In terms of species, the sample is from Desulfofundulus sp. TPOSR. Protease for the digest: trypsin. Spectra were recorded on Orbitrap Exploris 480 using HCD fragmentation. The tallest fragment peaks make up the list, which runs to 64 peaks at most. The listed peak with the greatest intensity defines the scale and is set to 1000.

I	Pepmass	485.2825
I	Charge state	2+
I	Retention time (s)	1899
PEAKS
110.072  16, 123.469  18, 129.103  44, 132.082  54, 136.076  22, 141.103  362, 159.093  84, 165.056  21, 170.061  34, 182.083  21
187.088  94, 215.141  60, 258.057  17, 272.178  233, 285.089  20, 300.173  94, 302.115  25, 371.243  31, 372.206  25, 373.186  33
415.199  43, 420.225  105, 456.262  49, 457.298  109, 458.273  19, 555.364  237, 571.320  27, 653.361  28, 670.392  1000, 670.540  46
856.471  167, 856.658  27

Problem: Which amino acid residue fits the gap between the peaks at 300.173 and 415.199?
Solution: The gap equals 115.026 and corresponds to aspartate (D), which has a residue mass of 115.027.

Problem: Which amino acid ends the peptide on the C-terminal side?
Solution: Valine, symbol V.

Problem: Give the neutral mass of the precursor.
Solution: 968.550 Da [(m/z − 1.00728) × 2].

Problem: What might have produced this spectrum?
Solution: LWDALRPV
Probability correct: 99%

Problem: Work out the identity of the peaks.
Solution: 215.141 (y2), 371.243 (y3), 555.364 (y5), 670.392 (y6), 856.471 (y7), 300.173 (b2), 415.199 (b3), 653.361 (y6-NH3), 420.225 (y7-NH3²⁺), 272.178 (a2), 302.115 (int. WD), 456.262 (int. DALR), 159.093 (imm W)

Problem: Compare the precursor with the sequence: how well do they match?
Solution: By calculation the m/z is 485.2795, which means an error of +6.3 ppm.

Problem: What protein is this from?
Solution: Sporulation-control protein (SAMN02745219_00690, A0A1M6CIJ0, Desulfofundulus thermosubterraneus), residues 246 to 253.

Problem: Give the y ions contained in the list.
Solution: y2, y3, y5, y6 and y7.